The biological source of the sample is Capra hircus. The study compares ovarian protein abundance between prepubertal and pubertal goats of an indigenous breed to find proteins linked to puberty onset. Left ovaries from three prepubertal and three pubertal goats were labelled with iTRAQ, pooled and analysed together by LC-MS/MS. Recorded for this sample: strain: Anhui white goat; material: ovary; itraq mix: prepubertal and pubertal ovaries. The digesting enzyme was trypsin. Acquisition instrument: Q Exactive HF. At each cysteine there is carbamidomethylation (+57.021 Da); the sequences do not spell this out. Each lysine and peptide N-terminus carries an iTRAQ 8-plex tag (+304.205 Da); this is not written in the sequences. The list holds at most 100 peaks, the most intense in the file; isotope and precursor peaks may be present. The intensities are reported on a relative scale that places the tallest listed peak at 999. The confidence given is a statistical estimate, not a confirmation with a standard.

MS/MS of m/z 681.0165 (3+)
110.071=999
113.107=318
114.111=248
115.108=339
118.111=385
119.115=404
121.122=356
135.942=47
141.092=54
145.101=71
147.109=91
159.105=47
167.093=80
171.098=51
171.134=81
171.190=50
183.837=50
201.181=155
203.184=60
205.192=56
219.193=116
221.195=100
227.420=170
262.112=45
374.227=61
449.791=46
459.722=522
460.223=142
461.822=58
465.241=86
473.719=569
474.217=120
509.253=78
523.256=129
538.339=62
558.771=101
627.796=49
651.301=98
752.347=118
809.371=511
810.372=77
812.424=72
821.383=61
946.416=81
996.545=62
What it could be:
1. CGETGHVAINCSK	very strong
Molecular formula: C70[13C]14H141N25[15N]2O27S2
Calculated monoisotopic mass: 2040.0342 Da
Precursor mass error: -3.2 ppm
Matched intensity: 69%
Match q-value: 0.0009
Source protein: CCHC-type zinc finger nucleic acid binding protein (CNBP, A0A8C2RR34)
Residues: 133-145
Stretches of unproven order: G2-E3, N10-C11, S12-K13
Marked peaks: imm. H 110.071 | reporter 113.107 | reporter 114.111 | reporter 115.108 | reporter 118.111 | reporter 119.115 | reporter 121.122 | b1 465.241 | b6^2 473.719 | b6^2 iso1 474.217 | b7^2 523.256 | y2 538.339 | b8^2 558.771 | b3 651.301 | b4 752.347 | b5 809.371 | b5 iso1 810.372 | y4 812.424 | b6 946.416 | y6 996.545